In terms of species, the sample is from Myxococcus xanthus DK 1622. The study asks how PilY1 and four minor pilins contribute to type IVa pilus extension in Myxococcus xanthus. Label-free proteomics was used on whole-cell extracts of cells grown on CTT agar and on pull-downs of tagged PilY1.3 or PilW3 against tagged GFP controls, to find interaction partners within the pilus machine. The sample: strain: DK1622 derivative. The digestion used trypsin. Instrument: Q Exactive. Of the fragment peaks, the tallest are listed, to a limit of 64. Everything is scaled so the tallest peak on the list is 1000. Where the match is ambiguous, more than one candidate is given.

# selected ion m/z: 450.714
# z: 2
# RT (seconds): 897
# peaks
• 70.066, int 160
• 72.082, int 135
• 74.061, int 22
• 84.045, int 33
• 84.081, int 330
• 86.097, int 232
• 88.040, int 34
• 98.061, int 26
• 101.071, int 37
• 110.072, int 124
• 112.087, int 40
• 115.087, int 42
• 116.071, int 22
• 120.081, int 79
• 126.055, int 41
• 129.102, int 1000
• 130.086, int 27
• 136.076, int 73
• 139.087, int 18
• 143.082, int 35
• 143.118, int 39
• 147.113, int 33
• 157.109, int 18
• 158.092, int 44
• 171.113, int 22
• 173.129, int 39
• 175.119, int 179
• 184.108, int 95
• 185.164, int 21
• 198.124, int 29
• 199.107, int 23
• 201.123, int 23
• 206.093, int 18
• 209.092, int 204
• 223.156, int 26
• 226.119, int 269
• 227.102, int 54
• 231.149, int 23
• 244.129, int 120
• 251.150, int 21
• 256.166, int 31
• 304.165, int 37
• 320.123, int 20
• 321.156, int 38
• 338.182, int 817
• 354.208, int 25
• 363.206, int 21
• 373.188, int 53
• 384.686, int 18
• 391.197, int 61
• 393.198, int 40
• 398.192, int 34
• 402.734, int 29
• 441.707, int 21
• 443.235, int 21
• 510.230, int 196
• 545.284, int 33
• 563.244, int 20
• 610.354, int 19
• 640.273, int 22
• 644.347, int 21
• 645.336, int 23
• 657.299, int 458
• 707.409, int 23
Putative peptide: DKFGDYR
How sure: confident
Next best: none found
Mods: none
Elemental formula: C40H57N11O13
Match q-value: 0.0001
Precursor neutral mass: 899.413 Da
Marked peaks:
imm K-NH3	84.081
a1	88.040
imm R-NH3	112.087
imm F	120.081
imm Y	136.076
y1-H2O	157.109
y1-NH3	158.092
y1	175.119
b2-H2O	226.119
b2-NH3	227.102
b2	244.129
int FGD	320.123
y2-NH3	321.156
y2	338.182
a3	363.206
b3-H2O	373.188
y6-NH3^2	384.686
b3	391.197
y6^2	393.198
parent-H2O^2	441.707
y4	510.230
b5	563.244
y5-NH3	640.273
y5	657.299